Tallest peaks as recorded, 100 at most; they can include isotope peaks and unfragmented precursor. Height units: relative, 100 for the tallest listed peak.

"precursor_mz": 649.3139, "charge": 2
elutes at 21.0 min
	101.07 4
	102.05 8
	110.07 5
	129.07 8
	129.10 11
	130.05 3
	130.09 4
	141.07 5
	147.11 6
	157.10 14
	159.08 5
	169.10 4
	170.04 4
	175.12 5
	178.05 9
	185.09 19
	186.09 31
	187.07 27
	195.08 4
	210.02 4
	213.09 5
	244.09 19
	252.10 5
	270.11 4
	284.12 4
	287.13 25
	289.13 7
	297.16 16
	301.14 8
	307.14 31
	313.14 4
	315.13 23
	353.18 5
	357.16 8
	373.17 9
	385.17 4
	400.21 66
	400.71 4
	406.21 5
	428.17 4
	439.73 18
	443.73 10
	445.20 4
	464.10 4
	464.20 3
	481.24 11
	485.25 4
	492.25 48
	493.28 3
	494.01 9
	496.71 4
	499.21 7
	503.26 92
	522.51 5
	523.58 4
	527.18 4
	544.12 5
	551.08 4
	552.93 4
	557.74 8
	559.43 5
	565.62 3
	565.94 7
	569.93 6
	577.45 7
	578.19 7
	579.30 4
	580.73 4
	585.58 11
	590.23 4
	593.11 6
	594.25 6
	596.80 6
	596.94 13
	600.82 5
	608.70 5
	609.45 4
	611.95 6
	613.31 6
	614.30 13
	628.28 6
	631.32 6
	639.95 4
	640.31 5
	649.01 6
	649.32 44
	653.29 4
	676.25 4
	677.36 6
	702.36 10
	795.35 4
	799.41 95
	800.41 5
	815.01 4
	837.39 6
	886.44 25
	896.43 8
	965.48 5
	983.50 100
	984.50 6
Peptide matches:
1. AGGEPSPAQPVC[Carbamidomethyl]K: 99%
Modifications: carbamidomethylation on C12
Formula: C54H88N16O19S
Calculated mass: 1296.6132 Da
Precursor error: +0.0 ppm
Intensity explained: 69%
Bond coverage: 11 of 12
Protein: Angiomotin-like protein 1 (Amotl1, Q9D4H4)
Residues: 302-314
Protein's organism: Mus musculus
Stretches of unproven order: A1-G2
Peaks accounted for:
983.50: y9
799.41: y7
503.26: y4
400.21: y7^2
492.25: y9^2
186.09: b3
307.14: y2
187.07: internal GE
287.13: a4
886.44: y8
315.13: b4
244.09: internal GGE
185.09: internal PS
297.16: internal PAQ
157.10: internal PS-CO
614.30: y5-NH3
129.10: y1-H2O
481.24: internal PSPAQ
443.73: y8^2
702.36: y6
357.16: internal PVC[Carbamidomethyl]
102.05: imm E
129.07: b2
289.13: y2-H2O
499.21: b6
631.32: y5
147.11: y1
984.50: y9 M+1
965.48: y9-H2O
353.18: internal PSPA
640.31: p-H2O^2
800.41: y7 M+1
159.08: internal GE-CO
406.21: y3
400.71: y7^2 M+1
169.10: internal PA
130.09: y1-NH3
795.35: b9
284.12: internal GEP
101.07: a2
485.25: y4-H2O
493.28: internal PAQPV

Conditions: Organism(s): Mus musculus. Experimental condition: material: keratinocytes; genotype: Cre-inducible TurboID-MAP3K1 transgenic. Proteolysis was carried out with trypsin. The spectra come from Orbitrap Eclipse, and fragmentation was by HCD.